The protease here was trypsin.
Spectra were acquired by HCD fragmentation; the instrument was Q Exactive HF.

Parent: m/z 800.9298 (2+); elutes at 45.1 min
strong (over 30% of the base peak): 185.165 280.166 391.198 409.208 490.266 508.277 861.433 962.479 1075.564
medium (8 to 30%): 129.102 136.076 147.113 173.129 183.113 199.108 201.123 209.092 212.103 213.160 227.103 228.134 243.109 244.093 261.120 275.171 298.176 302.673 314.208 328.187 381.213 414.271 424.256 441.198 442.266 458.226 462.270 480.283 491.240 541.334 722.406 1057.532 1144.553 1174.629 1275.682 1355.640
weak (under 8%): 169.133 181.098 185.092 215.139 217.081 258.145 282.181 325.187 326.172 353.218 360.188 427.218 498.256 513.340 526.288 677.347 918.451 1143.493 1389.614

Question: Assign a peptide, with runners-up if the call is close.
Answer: EPVTVLTPSSVSEQK
Confidence: confident, 99%
Close rivals: none found

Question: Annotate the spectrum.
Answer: 147.113: y1; 275.171: y2; 677.347: y6; 861.433: y8; 962.479: y9; 1075.564: y10; 1174.629: y11; 1275.682: y12; 227.103: b2; 326.172: b3; 427.218: b4; 526.288: b5; 129.102: y1-H2O; 258.145: y2-NH3; 209.092: b2-H2O; 409.208: b4-H2O; 508.277: b5-H2O; 722.406: b7-H2O; 199.108: a2; 298.176: a3; 314.208: int(TVL); 458.226: int(PSSVS)